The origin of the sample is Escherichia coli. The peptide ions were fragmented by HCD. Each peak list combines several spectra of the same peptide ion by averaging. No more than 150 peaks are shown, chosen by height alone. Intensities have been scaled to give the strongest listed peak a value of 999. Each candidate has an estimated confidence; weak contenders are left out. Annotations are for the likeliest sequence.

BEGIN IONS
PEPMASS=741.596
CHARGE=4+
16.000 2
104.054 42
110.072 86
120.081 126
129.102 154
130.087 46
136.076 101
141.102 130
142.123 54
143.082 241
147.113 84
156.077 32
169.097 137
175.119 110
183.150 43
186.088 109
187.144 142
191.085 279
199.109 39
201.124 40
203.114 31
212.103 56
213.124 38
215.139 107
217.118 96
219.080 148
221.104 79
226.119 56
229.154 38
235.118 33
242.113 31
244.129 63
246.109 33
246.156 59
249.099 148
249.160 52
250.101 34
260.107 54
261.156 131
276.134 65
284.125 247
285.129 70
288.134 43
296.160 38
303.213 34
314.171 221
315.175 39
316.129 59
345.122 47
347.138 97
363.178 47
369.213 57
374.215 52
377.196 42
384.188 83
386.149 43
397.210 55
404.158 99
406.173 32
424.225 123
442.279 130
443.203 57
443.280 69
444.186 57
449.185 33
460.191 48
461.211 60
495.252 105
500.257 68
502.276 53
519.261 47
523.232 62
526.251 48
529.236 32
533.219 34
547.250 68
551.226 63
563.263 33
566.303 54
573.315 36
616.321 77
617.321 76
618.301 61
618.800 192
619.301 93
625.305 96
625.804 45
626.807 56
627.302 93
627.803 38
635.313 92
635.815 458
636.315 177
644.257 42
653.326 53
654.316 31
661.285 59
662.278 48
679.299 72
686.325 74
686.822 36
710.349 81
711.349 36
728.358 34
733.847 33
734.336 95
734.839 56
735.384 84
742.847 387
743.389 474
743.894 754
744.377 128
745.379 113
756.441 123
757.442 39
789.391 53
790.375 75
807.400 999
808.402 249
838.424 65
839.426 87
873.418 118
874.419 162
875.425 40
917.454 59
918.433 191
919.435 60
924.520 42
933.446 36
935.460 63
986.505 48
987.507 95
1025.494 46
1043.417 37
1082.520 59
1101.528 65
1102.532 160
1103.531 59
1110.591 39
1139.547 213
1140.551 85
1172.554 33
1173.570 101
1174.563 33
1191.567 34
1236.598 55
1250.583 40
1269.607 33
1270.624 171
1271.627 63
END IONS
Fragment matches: 147.113: y1 +K | 261.156: y2 +N | 424.225: y3 +Y | 495.252: y4 +A | 566.303: y5 +A | 653.326: y6 +S | 710.349: y7 +G | 807.400: y8 +P | 935.460: y9 +Q | 1082.520: y10 +F | 1139.547: y11 +G | 1236.598: y22++ | 1191.567: b10 | 129.102: y1-H2O | 130.087: y1-NH3 | 244.129: y2-NH3 | 635.313: y6-H2O | 789.391: y8-H2O | 790.375: y8-NH3 | 917.454: y9-H2O | 918.433: y9-NH3 | 1250.583: y12-NH3 | 625.305: y12-H2O++ | 1173.570: b10-H2O | 242.113: int(PGS) | 384.188: int(PGSAA) | 461.211: int(QGFQ) | 547.250: int(PGSAAY) | 104.054: immonium M | 120.081: immonium F | 136.076: immonium Y | 625.804: y12-H2O++ isotope | 711.349: y7 isotope | 808.402: y8 isotope | 919.435: y9-NH3 isotope | 1140.551: y11 isotope | 1174.563: b10-H2O isotope
Possible peptides:
#1 TDM(ox)QSTLRELN(deam)RSM(ox)QGFQPGSAAYNK: 85%
Theoretical neutral mass: 2962.3549 Da
Bonds covered: 13 of 25
Protein match: Intermembrane transport protein PqiB (pqiB, P43671)
Protein positions: 475-500
Stretches of unproven order: T1-Q4, S5-L10, N11-Q15